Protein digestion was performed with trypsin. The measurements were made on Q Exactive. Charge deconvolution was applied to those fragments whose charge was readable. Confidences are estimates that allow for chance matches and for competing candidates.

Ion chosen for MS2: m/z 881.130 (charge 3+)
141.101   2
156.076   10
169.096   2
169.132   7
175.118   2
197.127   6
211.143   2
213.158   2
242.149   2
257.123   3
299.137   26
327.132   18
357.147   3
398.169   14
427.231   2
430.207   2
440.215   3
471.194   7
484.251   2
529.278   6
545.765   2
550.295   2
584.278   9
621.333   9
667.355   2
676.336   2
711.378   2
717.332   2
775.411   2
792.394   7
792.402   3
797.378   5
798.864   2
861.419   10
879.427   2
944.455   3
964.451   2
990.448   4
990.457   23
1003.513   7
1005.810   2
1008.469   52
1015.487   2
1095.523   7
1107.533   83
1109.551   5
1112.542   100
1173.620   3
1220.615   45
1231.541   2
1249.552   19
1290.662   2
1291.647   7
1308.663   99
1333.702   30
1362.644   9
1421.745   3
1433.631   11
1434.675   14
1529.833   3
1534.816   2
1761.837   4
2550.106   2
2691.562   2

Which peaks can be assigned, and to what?
1112.542  y(11)
1308.663  y(13)
1107.533  b(11)
1008.469  b(10)
1220.615  b(12)
1333.702  b(13)
990.457  b(10)-18
861.419  b(9)-18
156.076  y(1)
584.278  y(6)
621.333  b(6)
169.132  internal PV-28
1095.523  y(11)-17
471.194  y(5)
1291.647  y(13)-17
197.127  internal PV
529.278  internal PAFNV
797.378  y(8)
792.402  b(8)
440.215  b(9)(2+)
357.147  y(4)
944.455  y(9)
1421.745  y(14)
1529.833  b(15)
879.427  b(9)
1534.816  y(15)
1015.487  y(10)
545.765  b(11)-17(2+)
667.355  b(13)(2+)
550.295  b(5)
211.143  internal LP
1290.662  y(13)-18
430.207  internal PAFN
169.096  internal PA
213.158  internal VI
711.378  y(14)(2+)
242.149  internal LAG
141.101  internal PA-28

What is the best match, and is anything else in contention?
1. HIADLAGNSEVILPVPAFNVINGGSH, 0.99